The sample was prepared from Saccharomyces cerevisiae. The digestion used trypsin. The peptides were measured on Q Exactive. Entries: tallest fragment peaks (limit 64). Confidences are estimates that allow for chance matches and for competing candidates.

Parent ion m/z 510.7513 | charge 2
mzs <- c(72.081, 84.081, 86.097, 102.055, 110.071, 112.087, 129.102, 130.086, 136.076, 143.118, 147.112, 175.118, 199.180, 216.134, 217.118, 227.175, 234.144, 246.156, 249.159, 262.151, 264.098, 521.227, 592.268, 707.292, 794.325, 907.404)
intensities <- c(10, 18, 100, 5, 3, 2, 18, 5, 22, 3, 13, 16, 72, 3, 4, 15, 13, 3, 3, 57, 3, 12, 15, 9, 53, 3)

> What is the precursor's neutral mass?
1019.488 Da, obtained as 2 × (m/z − 1.00728).

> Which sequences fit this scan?
IISDASGN[+0.9840]SR
Reliability: 99%
Runners-up: none

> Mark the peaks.
86.097	immonium L/I
112.087	immonium R-NH3
175.118	y1
199.180	a2
227.175	b2
262.151	y2
521.227	y5
592.268	y6
707.292	y7
794.325	y8
907.404	y9

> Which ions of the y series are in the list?
y1, y2, y5, y6, y7, y8 and y9.

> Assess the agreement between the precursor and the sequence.
Theory gives m/z 510.7515; the error is then -0.3 ppm.